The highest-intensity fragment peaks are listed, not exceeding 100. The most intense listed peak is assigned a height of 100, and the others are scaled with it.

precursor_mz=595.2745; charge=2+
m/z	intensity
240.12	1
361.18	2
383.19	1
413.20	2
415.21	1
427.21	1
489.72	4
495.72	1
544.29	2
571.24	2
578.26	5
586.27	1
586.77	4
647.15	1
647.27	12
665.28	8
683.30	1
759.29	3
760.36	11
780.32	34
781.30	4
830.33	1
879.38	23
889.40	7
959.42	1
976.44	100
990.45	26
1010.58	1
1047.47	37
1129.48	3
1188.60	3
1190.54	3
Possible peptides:
#1 AAAPVDSGDGMAK	99%
PTMs: none | Error: -8.4 ppm | Bond coverage: 6 of 12 | Protein match: Phosphatidylinositol transfer protein SFH5 (PDIGIT_LOCUS13756, A0A9W4UQR0) | Taxon: Periconia digitata | Observed mass: 1188.534 Da | Peptide ends: one end was not made by the enzyme | Order taken from the database: G8-K13
Annotation: 976.44 = y10, 1047.47 = y11, 780.32 = y8, 879.38 = y9, 647.27 = y7-18, 665.28 = y7, 578.26 = y6, 586.77 = precursor-17^2, 571.24 = int PVDSGD, 586.27 = precursor-18^2, 383.19 = int APVD, 959.42 = y10-17

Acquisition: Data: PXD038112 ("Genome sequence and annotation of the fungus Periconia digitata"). This one is from Periconia digitata. Sample conditions: strain: Y3 (CNCM I-4278); material: mycelium. The sample was digested using trypsin. Instrument used: timsTOF Pro.